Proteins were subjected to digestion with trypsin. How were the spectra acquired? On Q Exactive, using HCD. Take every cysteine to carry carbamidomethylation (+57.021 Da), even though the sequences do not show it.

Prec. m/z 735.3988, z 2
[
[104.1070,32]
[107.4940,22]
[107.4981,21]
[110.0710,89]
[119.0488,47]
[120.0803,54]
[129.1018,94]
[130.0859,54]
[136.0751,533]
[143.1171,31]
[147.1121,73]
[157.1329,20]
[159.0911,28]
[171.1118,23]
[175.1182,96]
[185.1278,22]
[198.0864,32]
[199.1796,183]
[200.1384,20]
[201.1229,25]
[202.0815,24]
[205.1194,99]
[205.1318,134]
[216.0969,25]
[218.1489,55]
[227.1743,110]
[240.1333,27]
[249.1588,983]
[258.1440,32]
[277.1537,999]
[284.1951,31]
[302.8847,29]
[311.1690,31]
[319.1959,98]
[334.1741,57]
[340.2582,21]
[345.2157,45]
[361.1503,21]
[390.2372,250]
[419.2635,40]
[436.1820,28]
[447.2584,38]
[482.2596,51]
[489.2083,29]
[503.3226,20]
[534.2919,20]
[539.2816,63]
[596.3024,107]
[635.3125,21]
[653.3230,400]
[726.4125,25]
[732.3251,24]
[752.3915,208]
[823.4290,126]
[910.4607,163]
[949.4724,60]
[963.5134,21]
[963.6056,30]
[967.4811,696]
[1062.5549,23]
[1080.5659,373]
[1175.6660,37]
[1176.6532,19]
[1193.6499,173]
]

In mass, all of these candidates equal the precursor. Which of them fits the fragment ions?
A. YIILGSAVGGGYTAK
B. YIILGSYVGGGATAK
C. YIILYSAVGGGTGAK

YIILGSAVGGGYTAK, listed as A. Matched b and y ions by option: 16 for A, 12 for B and 8 for C.

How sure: 0.99
What each peak is: y1 = 147.1121; y2 = 218.1489; y3 = 319.1959; y4 = 482.2596; y5 = 539.2816; y6 = 596.3024; y7 = 653.3230; y8 = 752.3915; y9 = 823.4290; y10 = 910.4607; y11 = 967.4811; y12 = 1080.5659; y13 = 1193.6499; b2 = 277.1537; b3 = 390.2372; b4 = 503.3226; y1-H2O = 129.1018; y1-NH3 = 130.0859; y2-H2O = 200.1384; y2-NH3 = 201.1229; y7-H2O = 635.3125; y11-H2O = 949.4724; y12-H2O = 1062.5549; a2 = 249.1588; internal-LG-CO = 143.1171; internal-LG = 171.1118; internal-GSA-H2O = 198.0864; internal-II-CO = 199.1796; internal-GSA = 216.0969; internal-II = 227.1743; internal-LGS-H2O = 240.1333; internal-LGS = 258.1440; internal-ILG = 284.1951; internal-IIL = 340.2582; imm. Y = 136.0751